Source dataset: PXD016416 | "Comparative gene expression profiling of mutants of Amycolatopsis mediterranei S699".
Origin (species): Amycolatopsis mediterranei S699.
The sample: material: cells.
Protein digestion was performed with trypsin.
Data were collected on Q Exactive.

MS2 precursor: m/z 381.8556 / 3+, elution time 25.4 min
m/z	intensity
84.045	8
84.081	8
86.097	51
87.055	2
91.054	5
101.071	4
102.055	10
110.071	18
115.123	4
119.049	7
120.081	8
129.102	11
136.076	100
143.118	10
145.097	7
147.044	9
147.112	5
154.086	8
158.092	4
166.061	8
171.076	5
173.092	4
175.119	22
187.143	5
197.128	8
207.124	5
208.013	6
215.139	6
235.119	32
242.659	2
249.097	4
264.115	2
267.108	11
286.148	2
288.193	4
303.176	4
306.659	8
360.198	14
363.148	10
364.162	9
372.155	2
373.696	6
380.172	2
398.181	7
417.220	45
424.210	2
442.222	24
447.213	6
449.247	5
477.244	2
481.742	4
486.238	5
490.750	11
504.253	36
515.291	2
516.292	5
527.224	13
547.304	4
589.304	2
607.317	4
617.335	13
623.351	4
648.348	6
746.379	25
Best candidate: YPHELSGGQR, probability 99%
Elemental formula: C49H74N16O16; Intensity explained: 72%; Protein match: Dipeptide/oligopeptide/nickel ABC transporter ATPase (RAM_41225, A0A9R0P5P4); Protein positions: 461-470; Organism: Amycolatopsis mediterranei
Annotated peaks: E-H2O immonium 84.045, L/I immonium 86.097, Q immonium 101.071, E immonium 102.055, H immonium 110.071, Y immonium 136.076, y1-NH3 158.092, y1 175.119, internal PH-CO 207.124, internal PH 235.119, internal HE-H2O 249.097, b4^2 264.115, internal HE 267.108, y2-NH3 286.148, y2 303.176, y3 360.198, internal PHE 364.162, y7^2 373.696, b3-H2O 380.172, b3 398.181, y4 417.220, y8^2 442.222, internal PHEL 477.244, y9-H2O^2 481.742, y5-H2O 486.238, y9^2 490.750, y5 504.253, b4 527.224, y6 617.335, y7 746.379